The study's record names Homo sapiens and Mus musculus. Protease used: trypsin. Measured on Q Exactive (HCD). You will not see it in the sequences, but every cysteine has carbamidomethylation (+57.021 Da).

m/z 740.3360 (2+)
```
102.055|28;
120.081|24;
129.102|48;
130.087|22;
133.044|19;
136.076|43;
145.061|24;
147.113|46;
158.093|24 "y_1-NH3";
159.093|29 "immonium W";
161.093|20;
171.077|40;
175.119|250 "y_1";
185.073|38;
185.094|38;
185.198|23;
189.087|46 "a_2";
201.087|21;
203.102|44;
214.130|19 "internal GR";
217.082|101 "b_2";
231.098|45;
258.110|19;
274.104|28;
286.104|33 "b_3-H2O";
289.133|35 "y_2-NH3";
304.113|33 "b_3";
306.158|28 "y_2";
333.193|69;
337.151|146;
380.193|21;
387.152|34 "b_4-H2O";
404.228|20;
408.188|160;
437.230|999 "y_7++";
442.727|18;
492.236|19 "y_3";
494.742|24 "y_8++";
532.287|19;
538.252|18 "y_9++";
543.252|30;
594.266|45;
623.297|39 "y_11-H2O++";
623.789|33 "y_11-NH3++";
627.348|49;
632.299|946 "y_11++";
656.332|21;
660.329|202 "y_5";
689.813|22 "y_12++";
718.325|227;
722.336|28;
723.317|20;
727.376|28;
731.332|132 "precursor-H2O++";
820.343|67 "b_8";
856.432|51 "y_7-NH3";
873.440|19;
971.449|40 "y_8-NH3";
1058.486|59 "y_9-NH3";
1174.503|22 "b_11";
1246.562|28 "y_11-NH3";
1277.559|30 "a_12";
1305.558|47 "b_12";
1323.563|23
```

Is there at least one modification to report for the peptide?
No, none.

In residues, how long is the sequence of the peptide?
A total of 13 residues.

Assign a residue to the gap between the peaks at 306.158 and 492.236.
For a gap of 186.078, the match is tryptophan (W), with residue mass 186.079.

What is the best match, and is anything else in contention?
TDSTSDGRPAWMR
How sure: 0.99

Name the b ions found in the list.
b2, b3, b8, b11 and b12.